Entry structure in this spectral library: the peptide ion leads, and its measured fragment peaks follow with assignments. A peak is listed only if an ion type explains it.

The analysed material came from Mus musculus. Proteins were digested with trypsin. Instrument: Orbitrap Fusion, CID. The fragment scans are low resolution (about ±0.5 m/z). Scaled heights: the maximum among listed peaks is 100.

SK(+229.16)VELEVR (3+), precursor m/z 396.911
175.35: 11 <y1> / 259.06: 10 <y4(2+)> / 272.90: 8 <b3(2+)> / 274.35: 14 <y2> / 323.52: 31 <y5(2+)>
337.55: 68 <b4(2+)> / 373.07: 71 <y6(2+)> / 391.04: 20 <prec-H2O(3+)> / 403.35: 29 <y3> / 404.36: 7 <y3 13C>
445.43: 100 <b2> / 446.53: 17 <b2 13C> / 458.48: 9 <b6(2+)> / 516.42: 76 <y4> / 517.45: 23 <y4 13C>
544.47: 36 <b3> / 545.54: 8 <b3 13C> / 645.41: 31 <y5> / 646.57: 13 <y5 13C> / 673.38: 6 <b4>
Assignment confidence: very strong

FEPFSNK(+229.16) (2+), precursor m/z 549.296
277.19: 3 <b2> / 376.36: 4 <y1> / 402.35: 2 <y5-H2O(2+)> / 411.51: 100 <y5(2+)> / 490.50: 2 <y2>
521.36: 1 <b4> / 540.57: 12 <prec-H2O(2+)> / 577.49: 4 <y3> / 608.32: 1 <b5> / 821.49: 6 <y5>
822.61: 2 <y5 13C>
Assignment confidence: very strong

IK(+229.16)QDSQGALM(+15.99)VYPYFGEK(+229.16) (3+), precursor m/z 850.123
376.35: 8 <y1> / 485.47: 17 <y6(2+)> / 562.42: 15 <y3> / 566.76: 8 <y7(2+)> / 586.10: 8 <b9(2+)>
659.38: 12 <b10(2+)> / 700.20: 17 <b11-H2O(2+) or b11-NH3(2+)> / 709.21: 63 <y4> / 746.77: 8 <y10(2+)> / 781.34: 13 <b12-H2O(2+)>
782.20: 19 <y11(2+)> / 790.67: 100 <b12(2+)> / 872.61: 6 <y5> / 969.51: 81 <y6> / 970.57: 27 <y6 13C>
994.51: 12 <b15(2+)> / 1132.47: 27 <y7> / 1133.48: 14 <y7 13C> / 1579.62: 6 <b12>
Assignment confidence: very strong

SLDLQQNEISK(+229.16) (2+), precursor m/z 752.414
316.33: 15 <b3> / 376.44: 38 <y1> / 429.34: 10 <b4> / 463.41: 100 <y2> / 464.41: 17 <y2 13C>
538.38: 8 <y7(2+)> / 539.32: 9 <b5-H2O> / 557.31: 14 <b5> / 576.42: 51 <y3> / 577.50: 13 <y3 13C>
595.00: 22 <y8(2+)> / 652.55: 20 <y9(2+)> / 685.40: 16 <b6> / 705.43: 20 <y4> / 706.43: 7 <y4 13C>
743.71: 57 <prec-H2O(2+)> / 799.39: 7 <b7> / 819.43: 34 <y5> / 820.55: 12 <y5 13C> / 910.33: 7 <b8-H2O>
911.37: 14 <b8-NH3> / 928.37: 16 <b8> / 929.37: 9 <b8 13C> / 947.49: 40 <y6> / 948.59: 13 <y6 13C>
1023.34: 7 <b9-H2O> / 1024.41: 15 <b9-NH3> / 1041.39: 25 <b9> / 1042.36: 13 <b9 13C> / 1075.52: 17 <y7>
1076.55: 7 <y7 13C> / 1128.47: 11 <b10>
Assignment confidence: very strong